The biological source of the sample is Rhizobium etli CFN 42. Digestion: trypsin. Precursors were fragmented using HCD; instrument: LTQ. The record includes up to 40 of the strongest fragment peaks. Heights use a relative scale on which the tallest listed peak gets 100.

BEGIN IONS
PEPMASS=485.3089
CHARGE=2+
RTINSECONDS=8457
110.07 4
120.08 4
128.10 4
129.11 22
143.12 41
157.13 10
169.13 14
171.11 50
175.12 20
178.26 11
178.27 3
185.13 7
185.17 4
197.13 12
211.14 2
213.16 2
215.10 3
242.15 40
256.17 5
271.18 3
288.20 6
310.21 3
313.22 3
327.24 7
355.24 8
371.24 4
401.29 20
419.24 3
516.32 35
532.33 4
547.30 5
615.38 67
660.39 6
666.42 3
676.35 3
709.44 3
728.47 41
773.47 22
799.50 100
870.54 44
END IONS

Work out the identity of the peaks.
y7 (799.50), y5 (615.38), b2 (171.11), y8 (870.54), a2 (143.12), y6 (728.47), b3 (242.15), y4 (516.32), y3 (401.29), y1 (175.12), int AL-CO (157.13), b4 (355.24), a4 (327.24), int AL (185.13), y2 (288.20), int AAL (256.17), int LV-CO (185.17), int VD (215.10), y2-NH3 (271.18), int LV (213.16)

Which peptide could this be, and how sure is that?
VAALVDLLR (99%)

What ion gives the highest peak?
The ion y7 gives the peak at m/z 799.50; it corresponds to the last 7 residues (ALVDLLR), charge 1+.